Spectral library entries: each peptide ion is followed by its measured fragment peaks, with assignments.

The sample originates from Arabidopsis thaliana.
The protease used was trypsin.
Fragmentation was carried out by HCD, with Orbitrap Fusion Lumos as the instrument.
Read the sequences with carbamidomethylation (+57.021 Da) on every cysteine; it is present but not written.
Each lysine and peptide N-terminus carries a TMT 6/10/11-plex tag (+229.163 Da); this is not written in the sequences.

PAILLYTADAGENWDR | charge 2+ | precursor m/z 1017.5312
* 110.071 [7]
* 112.087 [3] Imm-R-NH3
* 120.081 [4]
* 136.455 [3]
* 159.092 [6] Imm-W
* 175.119 [41] y1
* 178.290 [4]
* 178.309 [100]
* 188.160 [4]
* 230.170 [63] intact tag
* 240.224 [4]
* 263.279 [4]
* 273.135 [4]
* 343.255 [8]
* 370.266 [11] a2
* 376.277 [7]
* 398.261 [45] b2
* 483.350 [15] a3
* 511.346 [55] b3
* 523.200 [5]
* 529.318 [4]
* 590.269 [12] y4
* 594.339 [20]
* 594.840 [33]
* 600.393 [5]
* 624.429 [40] b4
* 628.389 [14]
* 629.878 [6]
* 643.874 [17]
* 700.916 [7]
* 701.424 [8]
* 728.927 [13]
* 729.428 [31]
* 737.514 [28] b5
* 778.962 [9]
* 847.372 [67] y7
* 891.670 [5]
* 900.573 [12] b6
* 962.383 [5]
* 999.519 [5]
* 1001.620 [5] b7
* 1033.436 [11] y9
* 1056.049 [5]
* 1083.748 [5]
* 1134.485 [15] y10
* 1187.685 [14] b9
* 1258.735 [7] b10
* 1297.542 [26] y11
* 1410.632 [23] y12
* 1523.714 [28] y13
* 1636.785 [7] y14
* 1804.880 [11]
* 1851.301 [5]
* 1876.928 [6]
* 1877.938 [16]
Estimated confidence: 99%